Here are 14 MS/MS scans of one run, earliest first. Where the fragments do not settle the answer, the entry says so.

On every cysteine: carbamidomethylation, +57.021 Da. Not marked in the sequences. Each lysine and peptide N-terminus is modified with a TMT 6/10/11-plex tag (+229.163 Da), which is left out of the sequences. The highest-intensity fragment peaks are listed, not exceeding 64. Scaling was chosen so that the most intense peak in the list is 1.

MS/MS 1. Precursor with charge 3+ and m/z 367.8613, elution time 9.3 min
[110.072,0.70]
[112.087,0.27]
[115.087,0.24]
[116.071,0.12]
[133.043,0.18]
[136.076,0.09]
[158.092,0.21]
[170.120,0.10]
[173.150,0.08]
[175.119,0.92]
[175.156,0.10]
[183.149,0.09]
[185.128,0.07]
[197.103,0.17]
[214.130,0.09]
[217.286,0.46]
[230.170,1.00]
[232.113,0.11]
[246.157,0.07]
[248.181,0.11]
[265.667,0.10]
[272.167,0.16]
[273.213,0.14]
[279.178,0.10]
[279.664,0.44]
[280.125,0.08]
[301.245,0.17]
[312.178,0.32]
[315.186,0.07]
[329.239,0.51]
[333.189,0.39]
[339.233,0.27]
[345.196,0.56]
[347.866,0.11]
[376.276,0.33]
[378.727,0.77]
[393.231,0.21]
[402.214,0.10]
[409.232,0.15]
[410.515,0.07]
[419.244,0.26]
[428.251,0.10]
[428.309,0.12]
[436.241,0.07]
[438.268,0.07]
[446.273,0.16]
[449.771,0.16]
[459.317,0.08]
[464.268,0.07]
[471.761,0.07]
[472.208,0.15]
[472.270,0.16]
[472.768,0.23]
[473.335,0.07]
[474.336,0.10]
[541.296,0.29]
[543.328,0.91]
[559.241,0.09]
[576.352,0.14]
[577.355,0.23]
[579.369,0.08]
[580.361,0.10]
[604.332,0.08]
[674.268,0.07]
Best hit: unassigned

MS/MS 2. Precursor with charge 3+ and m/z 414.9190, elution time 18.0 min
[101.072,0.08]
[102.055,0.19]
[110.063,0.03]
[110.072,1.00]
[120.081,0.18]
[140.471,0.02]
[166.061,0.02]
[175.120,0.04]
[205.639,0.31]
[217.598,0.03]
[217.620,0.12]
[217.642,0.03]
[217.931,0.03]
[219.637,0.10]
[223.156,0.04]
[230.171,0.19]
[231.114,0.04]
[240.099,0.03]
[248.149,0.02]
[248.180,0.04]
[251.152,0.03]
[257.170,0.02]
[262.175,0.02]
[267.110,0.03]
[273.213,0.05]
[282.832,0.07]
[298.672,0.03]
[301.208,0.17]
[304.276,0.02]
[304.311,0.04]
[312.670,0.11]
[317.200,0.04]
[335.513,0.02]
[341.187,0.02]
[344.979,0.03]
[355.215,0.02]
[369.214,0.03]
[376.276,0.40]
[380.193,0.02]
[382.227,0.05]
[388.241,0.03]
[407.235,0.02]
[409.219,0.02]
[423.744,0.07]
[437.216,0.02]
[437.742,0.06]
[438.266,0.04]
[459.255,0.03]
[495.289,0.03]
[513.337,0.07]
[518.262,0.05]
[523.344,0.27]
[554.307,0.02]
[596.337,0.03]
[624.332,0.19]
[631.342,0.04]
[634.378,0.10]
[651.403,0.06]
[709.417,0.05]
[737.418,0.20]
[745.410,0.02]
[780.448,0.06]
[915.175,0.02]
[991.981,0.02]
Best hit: unknown

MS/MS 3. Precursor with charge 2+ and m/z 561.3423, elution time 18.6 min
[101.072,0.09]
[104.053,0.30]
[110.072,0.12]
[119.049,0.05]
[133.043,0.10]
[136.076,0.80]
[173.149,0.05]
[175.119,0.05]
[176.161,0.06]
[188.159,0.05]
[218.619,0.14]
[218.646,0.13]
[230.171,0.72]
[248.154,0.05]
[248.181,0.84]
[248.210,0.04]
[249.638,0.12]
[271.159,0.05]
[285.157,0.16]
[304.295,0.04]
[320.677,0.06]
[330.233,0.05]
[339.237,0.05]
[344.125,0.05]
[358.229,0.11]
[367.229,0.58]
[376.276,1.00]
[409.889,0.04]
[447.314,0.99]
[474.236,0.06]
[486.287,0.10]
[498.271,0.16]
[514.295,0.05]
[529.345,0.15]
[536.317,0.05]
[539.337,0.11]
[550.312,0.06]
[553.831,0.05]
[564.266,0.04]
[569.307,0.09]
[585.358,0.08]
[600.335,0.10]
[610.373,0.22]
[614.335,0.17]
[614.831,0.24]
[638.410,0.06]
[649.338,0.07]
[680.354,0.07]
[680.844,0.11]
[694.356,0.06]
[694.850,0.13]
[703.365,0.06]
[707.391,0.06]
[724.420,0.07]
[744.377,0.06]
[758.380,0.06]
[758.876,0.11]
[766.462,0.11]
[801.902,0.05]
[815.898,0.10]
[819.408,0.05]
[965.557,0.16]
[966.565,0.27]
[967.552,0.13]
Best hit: unknown

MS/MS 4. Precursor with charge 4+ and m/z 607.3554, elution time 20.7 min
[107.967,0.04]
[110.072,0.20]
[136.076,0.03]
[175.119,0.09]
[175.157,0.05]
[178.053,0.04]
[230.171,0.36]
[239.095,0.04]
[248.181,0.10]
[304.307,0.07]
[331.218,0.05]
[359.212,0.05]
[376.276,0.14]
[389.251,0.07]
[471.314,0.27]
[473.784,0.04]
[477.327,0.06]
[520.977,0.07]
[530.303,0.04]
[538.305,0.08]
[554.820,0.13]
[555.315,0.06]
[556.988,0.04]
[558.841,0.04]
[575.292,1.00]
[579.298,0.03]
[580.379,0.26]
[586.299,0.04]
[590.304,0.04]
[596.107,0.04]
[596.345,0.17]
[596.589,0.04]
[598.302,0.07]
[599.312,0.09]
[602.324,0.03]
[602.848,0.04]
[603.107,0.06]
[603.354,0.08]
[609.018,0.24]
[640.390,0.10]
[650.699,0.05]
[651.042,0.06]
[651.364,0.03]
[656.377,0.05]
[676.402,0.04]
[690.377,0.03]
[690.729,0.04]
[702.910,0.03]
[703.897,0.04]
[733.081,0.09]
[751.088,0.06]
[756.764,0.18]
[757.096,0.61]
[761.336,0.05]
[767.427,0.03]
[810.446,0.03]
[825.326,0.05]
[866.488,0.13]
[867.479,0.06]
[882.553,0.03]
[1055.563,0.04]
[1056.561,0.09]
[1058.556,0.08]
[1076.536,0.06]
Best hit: not identified

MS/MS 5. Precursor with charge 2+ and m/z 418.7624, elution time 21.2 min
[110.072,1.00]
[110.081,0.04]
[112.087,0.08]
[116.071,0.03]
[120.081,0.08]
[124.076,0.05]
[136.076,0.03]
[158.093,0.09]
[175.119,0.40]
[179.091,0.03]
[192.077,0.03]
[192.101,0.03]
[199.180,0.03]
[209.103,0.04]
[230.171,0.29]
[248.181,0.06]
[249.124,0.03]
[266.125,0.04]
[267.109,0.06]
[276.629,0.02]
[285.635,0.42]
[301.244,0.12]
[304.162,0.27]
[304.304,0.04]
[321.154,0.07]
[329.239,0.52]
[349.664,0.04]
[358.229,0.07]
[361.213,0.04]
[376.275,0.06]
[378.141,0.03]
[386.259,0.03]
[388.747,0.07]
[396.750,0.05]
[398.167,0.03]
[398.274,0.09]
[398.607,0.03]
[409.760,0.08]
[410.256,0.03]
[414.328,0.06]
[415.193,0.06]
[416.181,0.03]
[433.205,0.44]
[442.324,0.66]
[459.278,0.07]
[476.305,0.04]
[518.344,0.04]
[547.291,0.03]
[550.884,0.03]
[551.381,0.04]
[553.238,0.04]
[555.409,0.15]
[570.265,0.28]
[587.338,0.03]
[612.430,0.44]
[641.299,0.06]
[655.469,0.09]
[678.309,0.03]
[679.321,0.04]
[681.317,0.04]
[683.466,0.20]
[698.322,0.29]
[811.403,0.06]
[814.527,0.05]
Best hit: no peptide assigned
A peptide near this m/z would explain some peaks: VILGAHEER/3 at m/z 418.25, with y1 175.119, y2 304.162, y3 433.205, b2 442.324, b3 555.409, y4 570.265, b4 612.430, y5 641.299, b5 683.466, y6 698.322, y7 811.403

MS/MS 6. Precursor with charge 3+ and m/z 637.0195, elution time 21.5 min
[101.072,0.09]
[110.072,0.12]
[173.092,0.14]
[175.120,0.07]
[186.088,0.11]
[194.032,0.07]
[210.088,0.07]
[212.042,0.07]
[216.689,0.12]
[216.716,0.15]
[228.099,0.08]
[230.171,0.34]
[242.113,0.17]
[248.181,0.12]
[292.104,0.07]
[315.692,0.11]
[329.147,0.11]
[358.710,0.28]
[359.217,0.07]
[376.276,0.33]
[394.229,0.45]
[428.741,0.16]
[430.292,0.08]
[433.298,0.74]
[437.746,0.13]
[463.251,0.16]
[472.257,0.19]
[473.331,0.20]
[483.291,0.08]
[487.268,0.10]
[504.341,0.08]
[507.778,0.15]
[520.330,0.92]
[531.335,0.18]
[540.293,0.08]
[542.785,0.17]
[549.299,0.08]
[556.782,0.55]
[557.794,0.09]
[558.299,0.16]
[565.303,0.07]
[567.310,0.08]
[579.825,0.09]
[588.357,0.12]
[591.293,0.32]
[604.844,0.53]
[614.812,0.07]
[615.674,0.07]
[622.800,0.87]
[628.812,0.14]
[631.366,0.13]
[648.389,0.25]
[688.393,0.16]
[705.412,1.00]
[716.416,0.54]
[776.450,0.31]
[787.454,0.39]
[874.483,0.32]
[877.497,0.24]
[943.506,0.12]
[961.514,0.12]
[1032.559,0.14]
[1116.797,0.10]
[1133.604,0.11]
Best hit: unassigned

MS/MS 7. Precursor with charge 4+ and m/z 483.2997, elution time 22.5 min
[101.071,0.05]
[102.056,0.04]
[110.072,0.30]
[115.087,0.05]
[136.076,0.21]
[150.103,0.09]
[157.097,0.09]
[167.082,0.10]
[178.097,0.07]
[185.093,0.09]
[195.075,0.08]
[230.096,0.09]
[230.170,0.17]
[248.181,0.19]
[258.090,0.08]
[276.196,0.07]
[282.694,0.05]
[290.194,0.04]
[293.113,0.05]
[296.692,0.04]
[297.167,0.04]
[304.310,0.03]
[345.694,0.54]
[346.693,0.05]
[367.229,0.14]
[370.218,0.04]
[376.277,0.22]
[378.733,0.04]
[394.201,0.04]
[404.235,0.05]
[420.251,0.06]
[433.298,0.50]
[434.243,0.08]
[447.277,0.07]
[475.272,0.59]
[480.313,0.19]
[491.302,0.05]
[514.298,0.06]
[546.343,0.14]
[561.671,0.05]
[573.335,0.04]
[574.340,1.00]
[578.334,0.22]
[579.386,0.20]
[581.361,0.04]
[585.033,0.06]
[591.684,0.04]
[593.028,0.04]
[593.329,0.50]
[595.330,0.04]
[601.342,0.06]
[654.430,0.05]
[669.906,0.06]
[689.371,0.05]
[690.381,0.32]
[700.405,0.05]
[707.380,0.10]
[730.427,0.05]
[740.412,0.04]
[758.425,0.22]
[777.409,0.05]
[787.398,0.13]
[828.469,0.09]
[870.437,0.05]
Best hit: no confident match
A peptide near this m/z would explain some peaks: SSAVPSPCGK/3 at m/z 483.27, with y1 376.277, b2 404.235, y2 433.298, b3 475.272, b4 574.340, y3 593.329, y4 690.381, b6 758.425, y5 777.409

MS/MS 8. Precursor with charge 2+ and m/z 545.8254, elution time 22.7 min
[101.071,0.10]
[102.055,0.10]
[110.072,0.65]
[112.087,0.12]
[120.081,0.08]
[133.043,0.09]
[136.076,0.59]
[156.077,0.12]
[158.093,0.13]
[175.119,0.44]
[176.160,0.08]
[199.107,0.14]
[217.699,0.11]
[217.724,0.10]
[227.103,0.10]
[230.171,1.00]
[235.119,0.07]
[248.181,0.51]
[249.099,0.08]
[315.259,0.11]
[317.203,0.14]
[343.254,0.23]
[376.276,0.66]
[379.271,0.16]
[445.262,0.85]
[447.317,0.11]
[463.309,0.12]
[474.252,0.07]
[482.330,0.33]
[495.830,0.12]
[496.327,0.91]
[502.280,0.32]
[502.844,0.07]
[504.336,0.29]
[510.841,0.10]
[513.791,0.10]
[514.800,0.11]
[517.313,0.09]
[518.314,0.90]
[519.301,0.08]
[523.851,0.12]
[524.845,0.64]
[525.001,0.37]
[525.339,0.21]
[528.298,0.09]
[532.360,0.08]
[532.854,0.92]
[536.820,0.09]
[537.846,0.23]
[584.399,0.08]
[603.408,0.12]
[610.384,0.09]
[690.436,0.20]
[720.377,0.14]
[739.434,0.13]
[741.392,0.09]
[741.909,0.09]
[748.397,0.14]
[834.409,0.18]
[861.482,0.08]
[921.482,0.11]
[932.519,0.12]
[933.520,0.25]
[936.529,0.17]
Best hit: unassigned

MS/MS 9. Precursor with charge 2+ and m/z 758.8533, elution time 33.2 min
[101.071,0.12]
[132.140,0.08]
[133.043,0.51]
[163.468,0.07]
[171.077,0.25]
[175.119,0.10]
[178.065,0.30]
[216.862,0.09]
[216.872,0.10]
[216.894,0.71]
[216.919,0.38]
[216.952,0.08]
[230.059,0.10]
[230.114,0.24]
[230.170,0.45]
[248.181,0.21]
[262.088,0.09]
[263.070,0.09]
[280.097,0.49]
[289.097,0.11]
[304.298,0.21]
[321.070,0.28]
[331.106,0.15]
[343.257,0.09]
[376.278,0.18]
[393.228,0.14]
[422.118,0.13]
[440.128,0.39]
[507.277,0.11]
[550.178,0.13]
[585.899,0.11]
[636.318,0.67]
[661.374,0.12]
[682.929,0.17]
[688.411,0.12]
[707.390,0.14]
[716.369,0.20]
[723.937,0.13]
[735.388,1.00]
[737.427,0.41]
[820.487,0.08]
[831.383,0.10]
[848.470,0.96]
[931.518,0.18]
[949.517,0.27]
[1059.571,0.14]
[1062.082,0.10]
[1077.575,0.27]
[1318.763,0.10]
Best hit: no confident match

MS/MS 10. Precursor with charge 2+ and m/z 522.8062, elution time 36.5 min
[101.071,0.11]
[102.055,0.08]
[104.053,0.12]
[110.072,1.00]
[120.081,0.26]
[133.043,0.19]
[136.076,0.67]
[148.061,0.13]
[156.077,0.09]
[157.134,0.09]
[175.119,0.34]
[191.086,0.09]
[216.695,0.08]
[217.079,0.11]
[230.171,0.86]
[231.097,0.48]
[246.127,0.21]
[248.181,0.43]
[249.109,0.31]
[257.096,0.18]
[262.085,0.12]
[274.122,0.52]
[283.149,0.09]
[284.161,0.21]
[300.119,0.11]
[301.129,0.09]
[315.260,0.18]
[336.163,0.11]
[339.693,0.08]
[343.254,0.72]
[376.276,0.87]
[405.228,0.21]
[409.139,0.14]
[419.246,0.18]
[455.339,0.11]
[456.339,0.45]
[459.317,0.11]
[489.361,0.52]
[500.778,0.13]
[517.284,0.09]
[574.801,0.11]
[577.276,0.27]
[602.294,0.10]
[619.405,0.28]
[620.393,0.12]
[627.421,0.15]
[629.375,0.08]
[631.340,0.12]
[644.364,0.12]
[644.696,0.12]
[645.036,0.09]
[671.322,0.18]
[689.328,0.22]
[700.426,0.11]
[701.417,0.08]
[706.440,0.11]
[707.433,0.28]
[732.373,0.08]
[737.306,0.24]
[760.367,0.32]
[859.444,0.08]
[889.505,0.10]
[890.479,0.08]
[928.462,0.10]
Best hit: none found

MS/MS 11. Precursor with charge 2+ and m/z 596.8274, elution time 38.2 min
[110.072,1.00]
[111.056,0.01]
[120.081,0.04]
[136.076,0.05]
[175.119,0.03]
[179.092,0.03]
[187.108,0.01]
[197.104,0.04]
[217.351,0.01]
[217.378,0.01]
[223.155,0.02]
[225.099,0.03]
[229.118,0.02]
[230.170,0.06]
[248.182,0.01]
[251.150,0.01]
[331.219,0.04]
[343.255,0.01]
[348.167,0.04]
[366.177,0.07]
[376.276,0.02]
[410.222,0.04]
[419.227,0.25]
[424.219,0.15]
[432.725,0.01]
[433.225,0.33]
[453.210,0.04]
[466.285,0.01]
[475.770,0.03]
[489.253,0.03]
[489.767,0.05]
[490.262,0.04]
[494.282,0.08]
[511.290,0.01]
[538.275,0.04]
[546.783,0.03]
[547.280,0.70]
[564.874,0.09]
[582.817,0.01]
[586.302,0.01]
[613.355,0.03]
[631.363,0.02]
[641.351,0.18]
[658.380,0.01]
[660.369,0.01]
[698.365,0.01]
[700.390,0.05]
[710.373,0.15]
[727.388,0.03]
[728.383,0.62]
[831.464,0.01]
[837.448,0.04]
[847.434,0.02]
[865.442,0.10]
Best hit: no peptide assigned

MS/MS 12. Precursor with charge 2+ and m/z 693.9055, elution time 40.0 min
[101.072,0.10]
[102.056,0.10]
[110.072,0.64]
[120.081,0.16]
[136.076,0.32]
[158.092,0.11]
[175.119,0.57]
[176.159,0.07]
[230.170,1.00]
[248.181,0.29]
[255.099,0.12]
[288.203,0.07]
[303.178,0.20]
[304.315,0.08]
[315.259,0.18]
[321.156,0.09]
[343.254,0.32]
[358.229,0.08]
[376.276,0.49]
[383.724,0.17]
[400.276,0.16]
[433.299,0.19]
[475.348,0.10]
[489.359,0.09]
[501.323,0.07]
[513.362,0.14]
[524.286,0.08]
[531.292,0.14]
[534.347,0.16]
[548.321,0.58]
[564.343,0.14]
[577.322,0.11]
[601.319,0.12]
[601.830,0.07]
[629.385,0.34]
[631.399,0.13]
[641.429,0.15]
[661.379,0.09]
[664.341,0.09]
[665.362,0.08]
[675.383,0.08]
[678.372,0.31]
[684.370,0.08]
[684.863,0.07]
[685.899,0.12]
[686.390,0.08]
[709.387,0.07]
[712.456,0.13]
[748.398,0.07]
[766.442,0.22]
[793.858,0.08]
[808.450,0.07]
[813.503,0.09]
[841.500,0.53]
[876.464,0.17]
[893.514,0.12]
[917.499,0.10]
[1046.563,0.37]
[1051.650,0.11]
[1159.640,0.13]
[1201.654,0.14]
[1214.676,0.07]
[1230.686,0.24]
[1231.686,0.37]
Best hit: none found

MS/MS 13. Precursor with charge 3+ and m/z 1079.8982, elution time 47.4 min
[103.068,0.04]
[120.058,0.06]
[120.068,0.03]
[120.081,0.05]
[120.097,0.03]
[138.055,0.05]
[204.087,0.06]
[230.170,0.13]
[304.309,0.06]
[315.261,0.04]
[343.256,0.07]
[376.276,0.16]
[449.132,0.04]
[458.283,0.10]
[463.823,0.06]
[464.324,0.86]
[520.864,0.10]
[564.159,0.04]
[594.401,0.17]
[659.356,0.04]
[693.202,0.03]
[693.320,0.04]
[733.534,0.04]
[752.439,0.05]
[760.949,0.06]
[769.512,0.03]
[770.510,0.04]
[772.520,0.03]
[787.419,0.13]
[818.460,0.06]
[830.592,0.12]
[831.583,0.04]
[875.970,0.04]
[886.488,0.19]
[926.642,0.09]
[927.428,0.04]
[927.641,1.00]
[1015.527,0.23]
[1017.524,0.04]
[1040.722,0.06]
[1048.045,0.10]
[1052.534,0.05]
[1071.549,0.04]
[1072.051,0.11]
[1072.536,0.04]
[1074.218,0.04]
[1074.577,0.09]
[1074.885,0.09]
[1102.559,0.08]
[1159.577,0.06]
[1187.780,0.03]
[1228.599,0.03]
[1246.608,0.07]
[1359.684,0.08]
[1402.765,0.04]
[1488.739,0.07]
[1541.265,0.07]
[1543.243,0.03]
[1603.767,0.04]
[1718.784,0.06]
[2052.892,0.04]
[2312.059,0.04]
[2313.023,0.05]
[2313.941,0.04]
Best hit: not identified

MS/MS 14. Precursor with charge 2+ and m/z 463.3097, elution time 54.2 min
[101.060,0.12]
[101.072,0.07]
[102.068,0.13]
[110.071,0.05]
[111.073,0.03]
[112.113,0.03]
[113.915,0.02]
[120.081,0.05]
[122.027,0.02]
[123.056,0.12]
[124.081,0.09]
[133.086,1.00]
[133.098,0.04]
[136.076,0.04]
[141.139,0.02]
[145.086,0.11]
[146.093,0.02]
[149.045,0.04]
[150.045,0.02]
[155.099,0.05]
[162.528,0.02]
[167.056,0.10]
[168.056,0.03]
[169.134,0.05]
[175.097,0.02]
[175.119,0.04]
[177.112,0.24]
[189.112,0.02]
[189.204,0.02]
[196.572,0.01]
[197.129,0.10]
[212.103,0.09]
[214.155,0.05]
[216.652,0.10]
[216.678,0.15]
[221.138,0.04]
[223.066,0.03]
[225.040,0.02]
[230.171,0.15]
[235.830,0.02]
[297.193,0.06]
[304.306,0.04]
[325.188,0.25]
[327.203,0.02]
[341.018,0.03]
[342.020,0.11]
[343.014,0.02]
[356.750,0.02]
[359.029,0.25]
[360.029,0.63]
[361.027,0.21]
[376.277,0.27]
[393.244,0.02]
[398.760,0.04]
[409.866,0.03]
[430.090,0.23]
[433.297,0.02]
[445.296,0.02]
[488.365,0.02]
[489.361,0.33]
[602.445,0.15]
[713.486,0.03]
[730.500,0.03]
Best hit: no peptide assigned

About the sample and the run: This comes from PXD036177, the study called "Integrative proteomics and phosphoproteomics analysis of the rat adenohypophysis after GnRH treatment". Sample origin: Rattus norvegicus. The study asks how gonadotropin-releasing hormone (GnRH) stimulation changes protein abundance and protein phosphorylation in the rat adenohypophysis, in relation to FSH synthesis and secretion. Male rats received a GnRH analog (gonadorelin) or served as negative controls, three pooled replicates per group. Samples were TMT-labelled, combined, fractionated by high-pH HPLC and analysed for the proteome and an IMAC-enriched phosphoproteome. Recorded for this sample: material: adenohypophysis; multiplexed conditions: negative control and GnRH (gonadorelin) treated. The digesting enzyme was trypsin. Run on Q Exactive HF, fragmented with HCD.